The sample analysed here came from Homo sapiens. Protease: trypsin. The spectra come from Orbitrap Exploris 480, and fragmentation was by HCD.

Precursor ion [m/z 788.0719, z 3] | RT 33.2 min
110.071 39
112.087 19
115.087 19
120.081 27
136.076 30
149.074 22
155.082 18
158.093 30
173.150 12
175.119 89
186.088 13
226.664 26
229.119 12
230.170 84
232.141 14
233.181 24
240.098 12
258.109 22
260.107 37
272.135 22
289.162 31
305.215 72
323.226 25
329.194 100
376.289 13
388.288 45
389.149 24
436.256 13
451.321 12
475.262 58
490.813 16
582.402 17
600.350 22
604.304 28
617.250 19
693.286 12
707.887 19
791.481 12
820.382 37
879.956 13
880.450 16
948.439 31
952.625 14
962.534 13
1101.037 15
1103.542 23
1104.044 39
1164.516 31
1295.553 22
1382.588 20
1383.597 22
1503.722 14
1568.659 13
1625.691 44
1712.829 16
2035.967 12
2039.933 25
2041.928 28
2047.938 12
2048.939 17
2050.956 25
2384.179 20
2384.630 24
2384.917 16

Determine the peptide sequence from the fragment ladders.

Neutral precursor mass: 2361.194 Da, from m/z 788.0719 at charge 3+.

Reading from the C-terminal end, the y series starts at water plus a proton (19.018):
y1 175.119: +156.101 = R
y2 232.141: +57.022 = G
y3 289.162: +57.021 = G
y5 475.262: +186.100 = a gap consistent with S + V
y6 604.304: +129.042 = E
y8 820.382: +216.078 = a gap consistent with C + L/I, or D + T, or E + S
y9 948.439: +128.057 = Q
y11 1164.516: +216.077 = a gap consistent with C + L/I, or D + T, or E + S
y12 1295.553: +131.037 = M
y13 1382.588: +87.035 = S
y14 1568.659: +186.071 = W
y15 1625.691: +57.032 = G
What remains between the final y ion and the whole peptide (MH+)? 736.51 = K(+304.21) with the terminal +304.21

Partial sequence: (tmtpro)-K(tmtpro)GWSM[216.077 Da]Q[216.078 Da]E[186.100 Da]GGR.

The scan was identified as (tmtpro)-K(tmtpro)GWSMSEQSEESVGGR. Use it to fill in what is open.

216.077 = SE (calculated 216.075)
216.078 = SE (calculated 216.075)
186.100 = SV (calculated 186.100)
Whole peptide: calculated 2361.188 Da, measured 2361.194.

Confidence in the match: 99%
Peak assignments: 175.12 [y1], 232.14 [y2], 289.16 [y3], 475.26 [y5], 604.30 [y6], 820.38 [y8], 948.44 [y9], 1164.52 [y11], 1295.55 [y12], 1382.59 [y13], 1568.66 [y14], 1625.69 [y15], 490.81 [b3 2+], 707.89 [b7 2+], 879.96 [b10 2+], 158.09 [y1-NH3], 272.14 [y3-NH3], 952.63 [a3], 112.09 [imm. R-NH3], 305.22 [cleaved tag], 880.45 [b10 2+ M+1], 1383.60 [y13 M+1]